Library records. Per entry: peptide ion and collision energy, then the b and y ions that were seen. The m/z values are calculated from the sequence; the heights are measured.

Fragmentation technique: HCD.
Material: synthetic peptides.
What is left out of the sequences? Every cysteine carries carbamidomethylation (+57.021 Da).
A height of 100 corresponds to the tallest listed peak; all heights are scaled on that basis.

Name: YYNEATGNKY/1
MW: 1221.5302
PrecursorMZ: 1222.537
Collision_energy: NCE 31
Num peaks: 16
310.176 46 y2
327.134 47 b2
424.219 25 y3
441.177 58 b3
481.241 60 y4
570.219 54 b4
582.288 100 y5
641.257 25 b5
653.325 61 y6
742.304 16 b6
782.368 26 y7
799.326 13 b7
896.411 40 y8
913.369 9 b8
1041.464 13 b9
1059.474 26 y9

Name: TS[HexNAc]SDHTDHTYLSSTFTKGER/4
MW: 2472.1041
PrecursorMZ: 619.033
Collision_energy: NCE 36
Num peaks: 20
175.119 46 y1
181.095 42 y3++
361.183 38 y3
369.201 9 y6++
419.725 8 y7++
463.241 11 y8++
489.278 27 y4
506.757 20 y9++
563.299 18 y10++
590.326 51 y5
644.830 10 y11++
694.656 8 y18+++
695.354 8 y12++
737.394 48 y6
838.442 34 y7
925.474 36 y8
1012.506 100 y9
1041.480 11 y18++
1125.590 41 y10
1288.653 18 y11

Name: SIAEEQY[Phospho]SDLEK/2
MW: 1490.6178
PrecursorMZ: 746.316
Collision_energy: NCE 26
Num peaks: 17
147.113 16 y1
201.123 65 b2
272.160 41 b3
276.155 6 y2
401.203 18 b4
481.697 7 y7++
504.266 4 y4
530.246 6 b5
546.218 22 y8++
591.298 26 y5
610.740 7 y9++
646.258 100 y10++
834.328 38 y6
962.387 34 y7
1091.429 39 y8
1220.472 33 y9
1291.509 89 y10

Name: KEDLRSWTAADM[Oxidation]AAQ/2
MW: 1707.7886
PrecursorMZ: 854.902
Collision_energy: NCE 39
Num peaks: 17
147.076 100 y1
218.114 50 y2
258.145 8 b2
289.151 6 y3
373.172 19 b3
486.256 7 b4
508.762 14 b8++
544.280 25 b9++
579.799 22 b10++
637.312 99 b11++
642.357 17 b5
710.830 10 b12++
729.389 6 b6
915.468 14 b7
1087.553 24 b9
1158.590 19 b10
1273.617 89 b11

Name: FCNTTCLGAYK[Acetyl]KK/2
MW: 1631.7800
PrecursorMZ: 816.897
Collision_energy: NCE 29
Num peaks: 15
147.113 11 y1
275.208 26 y2
308.106 91 b2
422.149 15 b3
445.313 31 y3
523.197 10 b4
608.377 15 y4
663.348 28 y11++
736.435 100 y6
743.363 48 y12++
849.519 45 y7
1009.550 58 y8
1110.598 68 y9
1211.645 44 y10
1325.688 80 y11

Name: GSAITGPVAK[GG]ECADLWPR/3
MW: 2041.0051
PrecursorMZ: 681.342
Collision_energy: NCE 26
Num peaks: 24
145.061 2 b2
175.119 2 y1
216.098 14 b3
272.172 27 y2
286.171 3 y4++
329.182 13 b4
430.230 12 b5
458.251 16 y3
487.251 3 b6
571.335 13 y4
644.809 6 y9++
680.327 14 y10++
686.362 10 y5
754.409 2 b9
757.399 10 y6
778.388 46 y12++
806.899 67 y13++
857.422 100 y14++
913.965 13 y15++
917.430 14 y7
949.483 7 y16++
1046.472 22 y8
1288.610 10 y9
1359.647 11 y10

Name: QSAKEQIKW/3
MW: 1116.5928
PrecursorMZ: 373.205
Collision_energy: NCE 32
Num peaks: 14
205.097 70 y1
216.098 1 b2
287.135 4 b3
333.192 100 y2
352.192 7 y5++
416.240 23 y6++
446.276 33 y3
451.758 22 y7++
457.259 43 b8++
495.274 9 y8++
544.273 42 b5
574.335 14 y4
703.377 23 y5
831.472 6 y6

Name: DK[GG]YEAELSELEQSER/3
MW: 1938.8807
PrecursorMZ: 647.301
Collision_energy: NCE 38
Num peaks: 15
175.119 51 y1
261.121 19 b3++
304.162 11 y2
358.172 42 b2
391.194 25 y3
519.252 64 y4
521.235 11 b3
648.295 100 y5
650.278 12 b4
721.315 18 b5
761.379 86 y6
850.358 28 b6
890.421 34 y7
977.453 76 y8
1090.537 11 y9

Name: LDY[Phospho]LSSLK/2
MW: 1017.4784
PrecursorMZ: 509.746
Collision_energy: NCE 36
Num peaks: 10
147.113 69 y1
229.118 32 b2
260.197 32 y2
347.229 42 y3
434.261 58 y4
472.148 100 b3
547.345 30 y5
585.232 11 b4
790.375 42 y6
905.402 93 y7

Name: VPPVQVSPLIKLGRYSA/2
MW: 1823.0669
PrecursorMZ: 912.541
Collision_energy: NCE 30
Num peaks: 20
197.128 19 b2
294.181 10 b3
393.250 4 b4
521.308 12 b5
553.273 4 y5
620.377 8 b6
666.357 3 y6
707.409 4 b7
716.420 2 y13++
794.452 5 y7
814.480 14 y15++
863.007 100 y16++
907.536 2 y8
1030.630 1 b10
1117.673 12 y10
1204.705 16 y11
1303.773 8 y12
1431.832 6 y13
1530.900 2 y14
1627.953 16 y15

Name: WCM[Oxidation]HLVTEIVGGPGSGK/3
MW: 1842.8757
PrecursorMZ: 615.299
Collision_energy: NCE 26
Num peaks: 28
147.113 1 y1
204.134 1 y2
291.166 1 y3
329.680 10 y8++
372.651 5 b5++
386.222 3 y9++
422.186 7 b6++
445.241 8 y5
472.710 6 b7++
502.262 16 y6
537.231 38 b8++
559.283 100 y7
593.773 23 b9++
607.343 1 y13++
631.212 4 b4
643.307 1 b10++
658.352 68 y8
671.818 1 b11++
744.296 7 b5
771.436 17 y9
829.405 5 y16++
843.364 13 b6
900.479 7 y10
944.412 3 b7
1001.526 11 y11
1073.454 24 b8
1100.595 1 y12
1186.538 13 b9

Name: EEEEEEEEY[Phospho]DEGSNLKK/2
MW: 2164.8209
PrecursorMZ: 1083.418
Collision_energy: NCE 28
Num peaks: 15
147.113 22 y1
259.092 100 b2
275.208 22 y2
388.135 73 b3
517.178 19 b4
646.220 21 b5
646.388 67 y6
775.263 43 b6
775.431 61 y7
825.333 18 y13++
890.458 24 y8
954.375 50 y15++
1133.487 67 y9
1262.530 66 y10
1391.573 48 y11

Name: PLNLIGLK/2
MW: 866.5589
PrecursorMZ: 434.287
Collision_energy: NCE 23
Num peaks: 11
147.113 24 y1
211.144 32 b2
260.197 5 y2
317.218 15 y3
325.187 11 b3
430.302 10 y4
438.271 7 b4
543.386 12 y5
608.377 5 b6
657.429 100 y6
770.513 52 y7